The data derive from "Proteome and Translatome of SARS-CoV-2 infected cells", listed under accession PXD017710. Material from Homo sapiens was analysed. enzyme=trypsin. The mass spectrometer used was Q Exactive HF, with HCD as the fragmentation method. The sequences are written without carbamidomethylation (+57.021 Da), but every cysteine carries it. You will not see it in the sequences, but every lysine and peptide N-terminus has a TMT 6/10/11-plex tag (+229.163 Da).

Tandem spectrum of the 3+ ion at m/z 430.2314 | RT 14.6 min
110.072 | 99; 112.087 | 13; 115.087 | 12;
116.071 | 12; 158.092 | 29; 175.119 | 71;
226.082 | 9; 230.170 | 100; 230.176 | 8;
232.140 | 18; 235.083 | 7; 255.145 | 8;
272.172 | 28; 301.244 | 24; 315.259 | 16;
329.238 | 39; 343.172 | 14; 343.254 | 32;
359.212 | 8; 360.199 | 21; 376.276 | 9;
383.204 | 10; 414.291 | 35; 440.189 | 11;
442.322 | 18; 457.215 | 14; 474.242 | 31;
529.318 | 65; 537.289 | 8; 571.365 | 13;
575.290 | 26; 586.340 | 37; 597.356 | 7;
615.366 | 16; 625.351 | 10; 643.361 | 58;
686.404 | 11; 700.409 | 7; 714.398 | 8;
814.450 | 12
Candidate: LADGGATNQGR (confidence 0.99)
Modified residues: only the fixed ones
Calculated mass: 1287.6734 Da
Taxon: Homo sapiens
Assignments:
ion	m/z
y1	175.119
y2	232.140
y3	360.199
y4	474.242
y5	575.290
b1	343.254
b2	414.291
b3	529.318
b4	586.340
b5	643.361
b6	714.398
y1-NH3	158.092
y3-NH3	343.172
y4-NH3	457.215
b5-H2O	625.351
a1	315.259
a5	615.366
a6	686.404
R-NH3 immonium	112.087
tag ion	230.170